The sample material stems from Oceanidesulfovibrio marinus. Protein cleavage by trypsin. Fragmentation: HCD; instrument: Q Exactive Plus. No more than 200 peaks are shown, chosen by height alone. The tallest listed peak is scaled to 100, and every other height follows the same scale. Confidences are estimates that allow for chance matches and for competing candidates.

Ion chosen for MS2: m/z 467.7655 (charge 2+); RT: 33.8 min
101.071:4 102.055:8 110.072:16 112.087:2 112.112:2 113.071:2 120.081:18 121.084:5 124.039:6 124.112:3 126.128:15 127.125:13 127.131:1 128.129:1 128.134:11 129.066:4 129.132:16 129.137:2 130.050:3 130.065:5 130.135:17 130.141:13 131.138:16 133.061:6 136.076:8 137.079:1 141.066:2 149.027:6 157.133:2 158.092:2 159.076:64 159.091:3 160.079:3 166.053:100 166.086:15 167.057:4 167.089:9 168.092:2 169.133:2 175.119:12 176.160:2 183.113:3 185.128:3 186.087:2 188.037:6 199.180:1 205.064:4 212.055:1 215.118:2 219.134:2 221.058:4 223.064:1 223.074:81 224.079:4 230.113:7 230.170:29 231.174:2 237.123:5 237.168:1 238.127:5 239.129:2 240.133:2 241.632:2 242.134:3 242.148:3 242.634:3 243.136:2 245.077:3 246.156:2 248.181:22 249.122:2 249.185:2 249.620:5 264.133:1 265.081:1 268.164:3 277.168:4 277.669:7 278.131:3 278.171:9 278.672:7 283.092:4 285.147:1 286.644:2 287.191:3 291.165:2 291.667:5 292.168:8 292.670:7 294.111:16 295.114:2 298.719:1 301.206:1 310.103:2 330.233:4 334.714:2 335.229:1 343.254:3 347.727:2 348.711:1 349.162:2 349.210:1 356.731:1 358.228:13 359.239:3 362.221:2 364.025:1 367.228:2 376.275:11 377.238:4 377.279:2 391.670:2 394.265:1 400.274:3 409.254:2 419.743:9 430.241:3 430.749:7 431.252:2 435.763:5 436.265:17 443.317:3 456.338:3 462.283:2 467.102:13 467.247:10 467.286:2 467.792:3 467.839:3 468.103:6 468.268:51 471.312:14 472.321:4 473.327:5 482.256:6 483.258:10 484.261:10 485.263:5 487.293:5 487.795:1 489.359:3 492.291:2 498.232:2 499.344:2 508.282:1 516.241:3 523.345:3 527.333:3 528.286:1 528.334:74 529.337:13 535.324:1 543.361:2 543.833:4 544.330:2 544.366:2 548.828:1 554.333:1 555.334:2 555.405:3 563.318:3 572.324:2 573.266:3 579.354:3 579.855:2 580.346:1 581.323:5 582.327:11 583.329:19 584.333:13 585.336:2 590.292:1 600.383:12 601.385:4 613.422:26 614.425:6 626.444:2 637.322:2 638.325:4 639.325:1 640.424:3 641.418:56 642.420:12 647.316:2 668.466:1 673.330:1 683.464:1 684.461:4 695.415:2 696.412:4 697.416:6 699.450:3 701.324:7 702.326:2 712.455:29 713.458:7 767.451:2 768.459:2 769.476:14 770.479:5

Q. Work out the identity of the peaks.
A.
101.071 internal AG-CO
102.055 y1-CH4SO
126.128 reporter ion
127.125 reporter ion
127.131 reporter ion
128.129 reporter ion
128.134 reporter ion
129.066 internal AG
129.132 reporter ion
129.137 reporter ion
130.135 reporter ion
130.141 reporter ion
131.138 reporter ion
157.133 internal AL-CO
159.076 y2-CH4SO
160.079 y2-CH4SO iso1
166.053 y1
167.057 y1 iso1
185.128 internal AL
205.064 y2-H2O
223.074 y2
224.079 y2 iso1
230.113 y3-CH4SO
230.170 intact tag
231.174 intact tag iso1
242.148 internal ALG
287.191 b1
294.111 y3
295.114 y3 iso1
330.233 a2
358.228 b2
435.763 precursor-CH4SO 2+
443.317 a3
471.312 b3
528.334 b4
529.337 b4 iso1
613.422 a5
614.425 a5 iso1
641.418 b5
642.420 b5 iso1
684.461 a6
712.455 b6
713.458 b6 iso1
769.476 b7
770.479 b7 iso1

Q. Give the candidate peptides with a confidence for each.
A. [TMT6plex]-GALGIAGM[Oxidation], 0.99